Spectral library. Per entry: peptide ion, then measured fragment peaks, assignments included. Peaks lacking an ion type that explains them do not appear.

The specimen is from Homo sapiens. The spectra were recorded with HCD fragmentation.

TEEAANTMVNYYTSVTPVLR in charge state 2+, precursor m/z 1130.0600
231.098   29 b2
288.204   10 y2
360.137   11 b3
431.180   15 b4
484.204   8 b5-H2O
484.324   88 y4
502.216   12 b5
585.375   81 y5
699.290   10 b7-H2O
700.285   15 b7-NH3
717.307   17 b7
771.469   49 y7
813.917   9 y14-NH3^2
830.336   15 b8-H2O
831.310   9 b8-NH3
872.516   40 y8
929.402   9 b9-H2O
1035.580   69 y9
1121.065   36 prec-H2O^2
1121.550   13 prec-NH3^2
1198.644   38 y10
1312.690   100 y11
1411.753   58 y12
1542.782   40 y13
1757.876   18 y15
Reliability: very strong

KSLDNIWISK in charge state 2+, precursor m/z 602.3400
129.103   100 y1-H2O
130.087   17 y1-NH3
147.114   21 y1
159.092   17 Imm-W
173.129   3 int SL-CO
183.114   2 int SL-H2O
198.125   11 b2-H2O
199.109   10 b2-NH3
201.125   3 int SL
216.136   22 b2
217.119   2 y2-NH3
228.136   2 int NI
230.079   4 int DN
234.146   56 y2
272.178   7 int IW-CO
300.173   4 int IW
343.163   9 int LDN
347.231   17 y3
414.215   5 int NIW
444.248   9 b4
529.244   4 int DNIW
533.312   24 y4
541.266   3 b5-NH3
653.366   3 b6-H2O
654.352   5 b6-NH3
671.376   12 b6
760.437   15 y6
857.459   13 b7
875.469   9 y7
970.546   9 b8
988.547   13 y8
1057.579   4 b9
1075.586   26 y9
Reliability: strong

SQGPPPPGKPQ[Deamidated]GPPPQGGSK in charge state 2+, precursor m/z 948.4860
127.087   19 int GP-CO
155.081   23 int GP
195.113   6 int PP
216.098   7 b2
234.145   2 y2
252.135   8 int GPP
273.119   17 b3
291.167   6 y3
348.188   18 y4
353.146   13 b4-NH3
370.173   5 b4
380.229   13 int PPGK
439.229   2 a5
449.215   5 b5-H2O
450.198   5 b5-NH3
467.225   18 b5
477.282   18 int PPPGK
547.254   4 b6-NH3
564.278   4 b6
573.299   17 y6
574.337   13 int PPPPGK
666.850   5 y14^2
670.352   19 y7
715.375   37 y15^2
763.902   54 y16^2
767.404   26 y8
812.429   100 y17^2
824.426   29 y9
832.430   4 y18-NH3^2
840.939   85 y18^2
846.448   9 b9
896.459   6 y19-NH3^2
939.482   11 prec-H2O^2
939.977   20 prec-NH3^2
1050.522   61 y11
1072.538   12 b11
1129.561   9 b12
1178.620   7 y12
1179.616   8 y12 M+1
1226.614   5 b13
1235.643   10 y13
1323.676   4 b14
1332.693   35 y14
1411.731   5 y15-H2O
1429.747   70 y15
1508.789   2 y16-H2O
1526.798   65 y16
1548.785   8 b16
1680.868   4 y18
Reliability: very strong

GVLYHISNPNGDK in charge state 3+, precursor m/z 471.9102
110.072   36 Imm-H
129.103   100 a2
130.087   12 y1-NH3
136.076   17 Imm-Y
147.113   18 y1
157.098   15 b2
212.104   5 int NP
223.156   16 int HI-CO
251.151   14 int HI
262.140   3 y2
265.633   9 y5^2
273.135   5 int YH-CO
301.130   21 int YH
319.162   10 y3
384.152   9 int PNGD
414.215   43 int LYH
416.175   3 y4-NH3
433.204   7 y4
452.227   4 int HISN
482.731   6 y9-NH3^2
491.242   45 y9^2
512.247   4 y5-H2O
513.231   8 y5-NH3
527.302   5 int LYHI
530.258   34 y5
564.266   3 y10-NH3^2
572.773   8 y10^2
629.317   9 y11^2
644.299   7 y6
731.333   40 y7
826.415   4 y8-H2O
827.390   4 y8-NH3
844.418   36 y8
981.479   10 y9
Reliability: very strong

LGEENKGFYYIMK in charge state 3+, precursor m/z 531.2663
120.081   74 Imm-F
129.102   84 y1-H2O
130.086   36 y1-NH3
136.076   100 Imm-Y
143.118   21 a2
147.113   54 y1
159.077   16 int GE-CO
171.113   27 b2
177.102   19 int GF-CO
187.071   33 int GE
205.097   9 int GF
226.082   10 int EN-H2O
231.098   3 int EE-CO
241.082   8 int EE-H2O
243.145   11 int NK
244.093   5 int EN
249.161   4 int YI-CO
259.093   4 int EE
260.143   13 y2-H2O
277.156   3 int YI
278.153   81 y2
283.143   3 int FY-CO
299.139   12 int YY-CO
311.138   3 int FY
316.113   3 int GEE
327.134   13 int YY
368.159   18 int GFY
391.237   22 y3
440.215   11 int YYI
474.204   9 int FYY
554.299   28 y4
582.302   4 y9^2
587.285   4 int FYYI
637.813   12 y10-H2O^2
702.336   3 y11-H2O^2
702.840   5 y11-H2O^2 M+1
717.362   26 y5
731.335   10 y12-NH3^2
739.852   31 y12^2
864.425   15 y6
921.452   60 y7
1049.542   9 y8
1201.563   5 b10
Reliability: very strong

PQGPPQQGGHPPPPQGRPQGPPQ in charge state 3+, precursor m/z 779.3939
101.072   6 Imm-Q
110.072   14 Imm-H
127.087   20 int GP-CO
147.076   3 y1
155.082   17 int GP
167.118   6 int PP-CO
186.088   4 int QG
195.113   10 int PP
198.124   16 a2
226.119   46 b2
244.129   20 y2
252.135   2 int GPP
266.115   4 b3-NH3
283.141   17 b3
323.172   5 y3-H2O
341.183   6 y3
380.194   5 b4
492.737   18 b10^2
531.277   7 y10^2
541.263   2 b11^2
579.805   58 y11^2
589.790   2 b12^2
628.331   38 y12^2
668.347   5 y13-NH3^2
676.857   100 y13^2
685.350   10 y20^3
802.410   6 y16^2
836.439   5 y8
847.405   8 b9
857.434   5 b17^2
857.927   8 y17-NH3^2
866.441   4 y17^2
956.465   8 a10
964.493   3 y9
967.438   8 b10-NH3
978.993   21 y19^2
984.465   51 b10
998.492   3 b20^2
1019.010   5 y20-NH3^2
1027.519   26 y20^2
1047.028   4 b21^2
1047.522   10 y21-NH3^2
1056.030   62 y21^2
1061.549   26 y10
1111.546   7 y22-NH3^2
1158.602   43 y11
1255.655   37 y12
1335.675   2 y13-NH3
1352.709   67 y13
Reliability: very strong